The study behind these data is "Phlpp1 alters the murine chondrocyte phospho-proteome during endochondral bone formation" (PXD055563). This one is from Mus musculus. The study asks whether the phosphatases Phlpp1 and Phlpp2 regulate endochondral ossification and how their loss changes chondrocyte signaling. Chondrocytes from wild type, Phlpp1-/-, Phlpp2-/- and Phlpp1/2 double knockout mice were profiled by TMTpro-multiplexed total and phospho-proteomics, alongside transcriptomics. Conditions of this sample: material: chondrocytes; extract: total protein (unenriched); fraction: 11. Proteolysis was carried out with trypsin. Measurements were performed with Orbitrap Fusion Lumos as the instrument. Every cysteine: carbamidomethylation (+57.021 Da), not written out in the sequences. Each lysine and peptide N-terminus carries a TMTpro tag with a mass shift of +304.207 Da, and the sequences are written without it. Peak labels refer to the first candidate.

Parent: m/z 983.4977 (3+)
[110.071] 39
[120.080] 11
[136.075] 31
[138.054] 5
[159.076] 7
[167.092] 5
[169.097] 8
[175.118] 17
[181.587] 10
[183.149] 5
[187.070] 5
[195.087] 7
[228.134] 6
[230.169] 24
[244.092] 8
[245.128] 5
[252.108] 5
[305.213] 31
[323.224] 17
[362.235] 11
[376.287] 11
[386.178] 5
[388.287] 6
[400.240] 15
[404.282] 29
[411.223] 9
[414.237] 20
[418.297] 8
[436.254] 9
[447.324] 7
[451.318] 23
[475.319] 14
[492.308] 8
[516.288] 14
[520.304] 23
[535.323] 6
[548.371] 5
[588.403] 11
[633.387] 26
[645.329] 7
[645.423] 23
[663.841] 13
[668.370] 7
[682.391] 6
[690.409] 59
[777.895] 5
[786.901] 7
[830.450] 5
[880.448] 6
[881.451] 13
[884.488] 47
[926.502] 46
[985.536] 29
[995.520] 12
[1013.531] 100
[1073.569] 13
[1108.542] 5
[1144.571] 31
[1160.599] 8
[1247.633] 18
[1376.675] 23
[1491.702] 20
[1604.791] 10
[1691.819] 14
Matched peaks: 110.071 (immonium H), 120.080 (immonium F), 159.076 (int. GE-CO), 167.092 (int. GH-CO), 169.097 (int. PA), 175.118 (y1), 187.070 (int. GE), 195.087 (int. GH), 228.134 (int. LN), 245.128 (int. FP), 252.108 (int. GHG), 305.213 (cleaved tag), 386.178 (y3-NH3), 411.223 (int. PALE), 414.237 (b6++), 492.308 (a3), 516.288 (y4), 520.304 (b3), 633.387 (b4), 645.329 (y5), 663.841 (b11-H2O++), 690.409 (b5), 777.895 (b13-H2O++), 786.901 (b13++), 884.488 (b7), 926.502 (y8), 985.536 (a8), 995.520 (b8-H2O), 1013.531 (b8), 1073.569 (y9), 1144.571 (b9), 1160.599 (y10), 1247.633 (y11), 1376.675 (y12), 1491.702 (y13), 1604.791 (y14), 1691.819 (y15)
Proposed peptide: SGALGHGEMLSLDESSFPALELNNR
Confidence in the match: confident, 99%
Elemental formula: C120[13C]7H203N33[15N]2O43S
Calculated mass: 2947.4670 Da
Precursor error: +1.4 ppm
Matched intensity: 69%
Bonds covered: 18 of 24
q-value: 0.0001
Protein match: Protein sidekick-2 (Sdk2, Q6V4S5)
Protein positions: 1976-2000
Species: Mus musculus